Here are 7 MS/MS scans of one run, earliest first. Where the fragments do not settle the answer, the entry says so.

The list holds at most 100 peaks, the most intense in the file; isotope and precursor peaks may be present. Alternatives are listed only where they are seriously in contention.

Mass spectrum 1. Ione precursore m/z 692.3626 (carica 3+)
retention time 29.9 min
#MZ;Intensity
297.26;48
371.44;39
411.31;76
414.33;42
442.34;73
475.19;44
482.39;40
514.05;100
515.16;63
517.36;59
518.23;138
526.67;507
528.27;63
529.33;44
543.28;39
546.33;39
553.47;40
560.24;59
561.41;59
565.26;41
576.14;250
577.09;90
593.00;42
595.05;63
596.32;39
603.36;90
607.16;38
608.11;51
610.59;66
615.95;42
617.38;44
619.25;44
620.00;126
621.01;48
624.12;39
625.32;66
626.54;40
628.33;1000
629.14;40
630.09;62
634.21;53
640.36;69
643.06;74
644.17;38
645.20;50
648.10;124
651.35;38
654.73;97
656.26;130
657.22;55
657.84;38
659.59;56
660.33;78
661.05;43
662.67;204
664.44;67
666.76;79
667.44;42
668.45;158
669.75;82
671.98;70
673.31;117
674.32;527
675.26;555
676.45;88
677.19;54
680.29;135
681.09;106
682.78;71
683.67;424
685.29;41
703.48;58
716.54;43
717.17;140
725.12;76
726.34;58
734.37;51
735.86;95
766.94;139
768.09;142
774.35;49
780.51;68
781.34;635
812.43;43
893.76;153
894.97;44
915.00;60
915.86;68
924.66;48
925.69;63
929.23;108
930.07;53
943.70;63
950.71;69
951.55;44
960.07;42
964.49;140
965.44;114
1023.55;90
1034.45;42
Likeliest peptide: RSSPSARPPDVPGQQPQAAK at M+1
Confidence in the match: highly likely, 90%
Other contenders: RSSPSARPPDVPGQQ(deam)PQAAK (less likely, 5%)
Protein: E3 ubiquitin-protein ligase ZFP91 (ZFP91, Q96JP5)
Residues whose order the peaks leave open: R1-D10, V11-Q14, P16-Q17
Peak labels, assuming the first: y_5 514.05, y_10 1023.55, b_10 2+ 526.67, b_14 2+ 717.17, b_15 2+ 781.34, b_17 2+ 893.76, b_18 2+ 929.23, b_18 3+ 620.00, b_19 2+ 964.49, y_14-H2O 2+ 735.86, b_11 2+ or y_17-H2O 3+ 576.14

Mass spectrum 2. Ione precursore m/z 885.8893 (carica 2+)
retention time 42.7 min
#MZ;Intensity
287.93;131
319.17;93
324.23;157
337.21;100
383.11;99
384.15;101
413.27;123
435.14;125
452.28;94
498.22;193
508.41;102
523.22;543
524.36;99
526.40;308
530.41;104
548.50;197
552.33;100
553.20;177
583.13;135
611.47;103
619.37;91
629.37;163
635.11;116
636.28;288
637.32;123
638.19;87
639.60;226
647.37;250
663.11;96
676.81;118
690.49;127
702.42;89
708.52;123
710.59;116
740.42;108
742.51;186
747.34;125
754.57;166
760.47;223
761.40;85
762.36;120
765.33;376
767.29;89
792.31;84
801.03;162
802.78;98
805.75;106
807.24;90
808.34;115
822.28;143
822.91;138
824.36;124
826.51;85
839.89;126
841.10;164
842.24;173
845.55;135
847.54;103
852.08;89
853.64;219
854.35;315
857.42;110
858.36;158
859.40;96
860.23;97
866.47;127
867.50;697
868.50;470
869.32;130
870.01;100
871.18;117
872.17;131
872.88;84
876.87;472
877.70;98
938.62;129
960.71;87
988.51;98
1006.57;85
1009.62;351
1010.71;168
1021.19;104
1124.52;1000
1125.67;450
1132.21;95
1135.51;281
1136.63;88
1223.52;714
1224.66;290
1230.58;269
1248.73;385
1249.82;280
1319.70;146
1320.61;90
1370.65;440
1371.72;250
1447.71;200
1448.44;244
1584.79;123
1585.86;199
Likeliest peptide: ASEIM(ox)VDDEELAQHPA
Confidence in the match: almost certain, 99%
Protein: pre-rRNA 2'-O-ribose RNA methyltransferase FTSJ3 (FTSJ3, Q8IY81)
Residues whose order the peaks leave open: A1-E3, D8-E9, P15-A16
Peak labels: y_3 324.23, y_4 452.28, y_5 523.22, y_6 636.28, y_7 765.33, y_9 1009.62, y_10 1124.52, y_11 1223.52, y_12 1370.65, y_13 2+ 742.51, b_6 647.37, b_7 762.36, b_9 1006.57, b_10 1135.51, b_11 1248.73, b_12 1319.70, b_13 1447.71, b_14 1584.79, b_4-H2O 383.11, b_5-H2O 530.41, b_6-H2O 629.37, b_9-H2O 988.51, b_11-H2O 1230.58, a_6 or y_6-NH3 619.37, parent-H2O 2+ 876.87, y_5 isotope 524.36, y_6 isotope 637.32, y_9 isotope 1010.71, y_10 isotope 1125.67, b_10 isotope 1136.63, y_11 isotope 1224.66, b_11 isotope 1249.82, b_12 isotope 1320.61, y_12 isotope 1371.72

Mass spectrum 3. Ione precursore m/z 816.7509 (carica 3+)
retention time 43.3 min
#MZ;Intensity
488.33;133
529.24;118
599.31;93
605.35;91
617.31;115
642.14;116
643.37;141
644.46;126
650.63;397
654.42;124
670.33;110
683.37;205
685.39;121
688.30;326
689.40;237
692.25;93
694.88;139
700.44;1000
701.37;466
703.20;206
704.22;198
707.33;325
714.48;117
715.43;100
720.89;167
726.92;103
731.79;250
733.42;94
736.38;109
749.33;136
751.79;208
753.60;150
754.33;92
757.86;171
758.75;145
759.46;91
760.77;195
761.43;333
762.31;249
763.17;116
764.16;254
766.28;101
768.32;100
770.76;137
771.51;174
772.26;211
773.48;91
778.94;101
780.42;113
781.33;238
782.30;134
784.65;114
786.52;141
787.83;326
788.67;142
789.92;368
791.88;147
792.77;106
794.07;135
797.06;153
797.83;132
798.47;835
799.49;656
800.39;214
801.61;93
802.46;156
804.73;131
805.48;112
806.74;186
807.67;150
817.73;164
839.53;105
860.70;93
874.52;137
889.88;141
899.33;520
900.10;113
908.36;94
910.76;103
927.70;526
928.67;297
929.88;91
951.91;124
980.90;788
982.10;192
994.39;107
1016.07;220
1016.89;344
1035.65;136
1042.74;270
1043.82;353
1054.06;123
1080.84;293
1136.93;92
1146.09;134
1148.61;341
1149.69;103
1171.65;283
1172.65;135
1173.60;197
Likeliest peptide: SAEEAYKQQIKEDNIGNQLLR at M+1
Confidence in the match: more likely than not, 70%
Other contenders: SAEEAYKQQIKEDNIGN(deam)QLLR (less likely, 10%); SAEEAYKQQIKEDN(deam)IGNQLLR (less likely, 5%)
Protein: NF-kappa-B-repressing factor (NKRF, O15226)
Peak labels, assuming the first: y_5 643.37, y_6 700.44, y_8 927.70, y_10 1171.65, y_11 2+ 650.63, y_12 2+ 707.33, y_15 2+ 899.33, y_16 2+ 980.90, y_17 2+ 1016.07, y_20 3+ 787.83, b_5 488.33, b_10 1148.61, b_15 2+ 874.52, y_18 2+ or b_19 2+ 1080.84, y_6 isotope 701.37, y_8 isotope 928.67, b_10 isotope 1149.69, y_10 isotope 1172.65

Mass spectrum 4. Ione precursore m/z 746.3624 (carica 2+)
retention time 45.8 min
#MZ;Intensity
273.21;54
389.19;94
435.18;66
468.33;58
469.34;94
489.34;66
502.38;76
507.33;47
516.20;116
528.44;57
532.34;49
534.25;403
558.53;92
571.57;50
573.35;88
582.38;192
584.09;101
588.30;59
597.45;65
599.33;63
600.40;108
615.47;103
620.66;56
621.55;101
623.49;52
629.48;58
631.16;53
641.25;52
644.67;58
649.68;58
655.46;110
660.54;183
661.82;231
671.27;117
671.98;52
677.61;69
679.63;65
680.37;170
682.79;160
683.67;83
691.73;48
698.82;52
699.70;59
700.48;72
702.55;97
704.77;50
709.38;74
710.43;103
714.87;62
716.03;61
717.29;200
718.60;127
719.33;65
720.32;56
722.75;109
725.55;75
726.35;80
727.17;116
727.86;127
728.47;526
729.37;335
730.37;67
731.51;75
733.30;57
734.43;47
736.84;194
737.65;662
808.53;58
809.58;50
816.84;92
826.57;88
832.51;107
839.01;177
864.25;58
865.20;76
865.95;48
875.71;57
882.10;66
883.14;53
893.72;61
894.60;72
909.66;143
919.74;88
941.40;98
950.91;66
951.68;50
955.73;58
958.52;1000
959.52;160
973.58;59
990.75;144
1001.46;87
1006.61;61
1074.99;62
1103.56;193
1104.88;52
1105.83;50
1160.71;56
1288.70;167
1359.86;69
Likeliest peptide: AVTDFPSNSALGQAN
Confidence in the match: almost certain, 99%
Protein: Sentrin-specific protease 5 (SENP5, Q96HI0)
Residues whose order the peaks leave open: A1-F5, P6-S7
Peak labels: y_4 389.19, y_5 502.38, y_6 573.35, y_7 660.54, y_10 958.52, b_5 534.25, b_7 718.60, b_8 832.51, b_10 990.75, b_11 1103.56, b_12 1160.71, b_13 1288.70, b_14 1359.86, b_5-H2O 516.20, b_7-H2O 700.48, b_10-NH3 973.58, parent-H2O 2+ 737.65, y_10 isotope 959.52

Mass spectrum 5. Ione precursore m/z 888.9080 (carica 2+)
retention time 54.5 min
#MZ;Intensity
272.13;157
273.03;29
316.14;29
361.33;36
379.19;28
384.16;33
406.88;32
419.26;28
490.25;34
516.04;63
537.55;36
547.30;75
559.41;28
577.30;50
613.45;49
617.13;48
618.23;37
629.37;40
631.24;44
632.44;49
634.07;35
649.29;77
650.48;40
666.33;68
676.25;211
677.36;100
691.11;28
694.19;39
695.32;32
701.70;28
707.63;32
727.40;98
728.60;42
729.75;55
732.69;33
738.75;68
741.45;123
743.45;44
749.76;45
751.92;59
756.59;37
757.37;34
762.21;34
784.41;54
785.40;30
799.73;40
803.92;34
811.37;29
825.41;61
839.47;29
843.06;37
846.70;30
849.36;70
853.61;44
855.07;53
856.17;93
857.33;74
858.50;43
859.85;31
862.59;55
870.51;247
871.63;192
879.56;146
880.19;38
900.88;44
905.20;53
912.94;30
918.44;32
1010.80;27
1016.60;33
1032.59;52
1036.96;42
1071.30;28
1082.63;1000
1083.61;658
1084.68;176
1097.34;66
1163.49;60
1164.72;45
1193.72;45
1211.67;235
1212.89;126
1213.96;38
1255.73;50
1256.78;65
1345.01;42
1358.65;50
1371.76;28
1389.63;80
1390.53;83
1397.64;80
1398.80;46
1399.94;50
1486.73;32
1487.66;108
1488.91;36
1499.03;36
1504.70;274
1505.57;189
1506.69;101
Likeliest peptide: YNTWEPEENILDPR at M+1
Confidence in the match: highly likely, 90%
Protein: E3 SUMO-protein ligase CBX4 (CBX4, O00257)
Residues whose order the peaks leave open: Y1-T3, P6-E8, P13-R14
Peak labels: y_2 272.13, y_5 613.45, y_6 727.40, y_9 1082.63, y_10 1211.67, y_11 1397.64, b_3 379.19, b_5 694.19, b_9 1163.49, b_11 1389.63, b_12 1504.70, y_7-NH3 839.47, b_4-H2O 547.30, b_5-H2O 676.25, b_12-H2O 1486.73, b_12-NH3 1487.66, a_5 666.33, parent-H2O 2+ 879.56, b_5-H2O isotope 677.36, y_9 isotope 1083.61, b_11 isotope 1390.53, y_11 isotope 1398.80, b_12 isotope 1505.57

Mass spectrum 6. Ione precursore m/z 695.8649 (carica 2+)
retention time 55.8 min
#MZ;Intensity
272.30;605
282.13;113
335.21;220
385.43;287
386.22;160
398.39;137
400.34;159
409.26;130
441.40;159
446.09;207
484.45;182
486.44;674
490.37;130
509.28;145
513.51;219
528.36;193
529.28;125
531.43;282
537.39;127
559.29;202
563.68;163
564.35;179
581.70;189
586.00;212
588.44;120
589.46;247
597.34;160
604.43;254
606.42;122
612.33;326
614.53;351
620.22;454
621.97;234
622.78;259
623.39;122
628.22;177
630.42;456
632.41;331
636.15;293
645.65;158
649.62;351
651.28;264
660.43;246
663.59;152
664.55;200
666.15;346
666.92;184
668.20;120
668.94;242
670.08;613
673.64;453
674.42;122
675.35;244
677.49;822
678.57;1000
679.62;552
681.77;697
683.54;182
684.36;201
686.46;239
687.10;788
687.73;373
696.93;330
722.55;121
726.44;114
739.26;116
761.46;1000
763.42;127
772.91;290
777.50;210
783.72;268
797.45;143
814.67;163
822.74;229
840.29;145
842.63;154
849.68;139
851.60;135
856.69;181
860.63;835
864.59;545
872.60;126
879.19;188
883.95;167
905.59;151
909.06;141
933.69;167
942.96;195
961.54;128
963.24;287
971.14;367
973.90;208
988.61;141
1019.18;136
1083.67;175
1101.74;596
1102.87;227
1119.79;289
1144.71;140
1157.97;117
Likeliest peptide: (ac)-SSNSLVFQTLPR
Confidence in the match: more likely than not, 75%
Peak labels: y_2 272.30, y_3 385.43, y_4 486.44, y_5 614.53, y_6 761.46, y_7 860.63, b_5 531.43, b_6 630.42, b_7 777.50, b_8 905.59, y_7-H2O 842.63, b_4-H2O 400.34, b_9-H2O 988.61, parent-H2O 2+ 687.10

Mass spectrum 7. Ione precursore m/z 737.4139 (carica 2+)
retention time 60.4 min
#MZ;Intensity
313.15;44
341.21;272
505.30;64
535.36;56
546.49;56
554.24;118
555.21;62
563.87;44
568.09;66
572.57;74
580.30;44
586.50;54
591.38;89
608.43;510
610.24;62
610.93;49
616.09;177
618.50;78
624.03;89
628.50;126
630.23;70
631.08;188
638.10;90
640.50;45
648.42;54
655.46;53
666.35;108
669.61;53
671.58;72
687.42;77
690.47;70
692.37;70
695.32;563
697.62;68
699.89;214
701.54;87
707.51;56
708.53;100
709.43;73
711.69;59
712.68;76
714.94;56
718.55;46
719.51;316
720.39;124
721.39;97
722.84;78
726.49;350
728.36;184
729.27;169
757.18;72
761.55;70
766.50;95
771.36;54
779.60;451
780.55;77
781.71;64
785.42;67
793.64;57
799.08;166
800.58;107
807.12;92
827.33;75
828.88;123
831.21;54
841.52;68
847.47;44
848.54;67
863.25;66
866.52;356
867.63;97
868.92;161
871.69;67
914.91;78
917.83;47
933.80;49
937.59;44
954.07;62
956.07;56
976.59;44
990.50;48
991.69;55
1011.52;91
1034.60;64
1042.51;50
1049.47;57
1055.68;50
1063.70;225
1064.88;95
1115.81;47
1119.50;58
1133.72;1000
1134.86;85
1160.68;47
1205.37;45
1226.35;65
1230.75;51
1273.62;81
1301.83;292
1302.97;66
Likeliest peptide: VTPLPSLASPAVPAPG
Confidence in the match: almost certain, 99%
Protein: Holliday junction recognition protein (HJURP, Q8NCD3)
Residues whose order the peaks leave open: V1-L4, P5-L7, P10-A11, P15-G16
Peak labels: y_4 341.21, y_7 608.43, y_8 695.32, y_9 766.50, y_12 1063.70, b_7 708.53, b_8 779.60, b_9 866.52, b_11 1034.60, b_12 1133.72, b_13 1230.75, b_14 1301.83, y_7-NH3 591.38, b_7-H2O 690.47, b_8-H2O 761.55, b_9-H2O 848.54, b_12-H2O 1115.81, parent-H2O 2+ 728.36, b_8 isotope 780.55, b_9 isotope 867.63, y_12 isotope 1064.88, b_12 isotope 1134.86, b_14 isotope 1302.97

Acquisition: Organism: Homo sapiens. Protease: trypsin. MS instrument: LTQ Orbitrap Velos | fragmentation: CID. Fragments were measured at unit resolution, so match them within 0.5 m/z.